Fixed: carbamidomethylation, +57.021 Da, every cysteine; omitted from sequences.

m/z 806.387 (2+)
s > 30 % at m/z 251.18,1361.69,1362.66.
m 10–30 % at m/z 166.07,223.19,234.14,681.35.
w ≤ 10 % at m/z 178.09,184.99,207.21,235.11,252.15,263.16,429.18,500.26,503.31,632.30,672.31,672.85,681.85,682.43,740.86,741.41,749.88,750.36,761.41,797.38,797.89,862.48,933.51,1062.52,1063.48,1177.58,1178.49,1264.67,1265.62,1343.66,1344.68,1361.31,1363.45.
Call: LHPSDEATEEQISR
Match probability: 0.99
Cleavages seen: 10 of 13 | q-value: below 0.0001 | Source protein: DUF5679 domain-containing protein (Nmar_1591, A9A609)
Fragment assignments:
a2	223.19
b2-17	234.14
b2	251.18
y4	503.31
y5	632.30
y12-18^2	672.31
y12^2	681.35
y13-18^2	740.86
y13^2	749.88
b7	750.36
y6	761.41
y7	862.48
y8	933.51
y9	1062.52
y9+i	1063.48
y10	1177.58
y10+i	1178.49
y11	1264.67
y11+i	1265.62
y12-18	1343.66
y12	1361.69
y12+i	1362.66

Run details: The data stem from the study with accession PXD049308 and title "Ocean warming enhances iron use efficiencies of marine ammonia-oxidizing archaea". Sample origin: Nitrosopumilus maritimus SCM1. Conditions of this sample: strain: SCM1; material: whole cells; medium: trace metal clean medium with 1 mM ammonia. Proteolysis: trypsin. The measurements were made on Orbitrap Fusion. Fragments were measured at unit resolution, so match them within 0.5 m/z.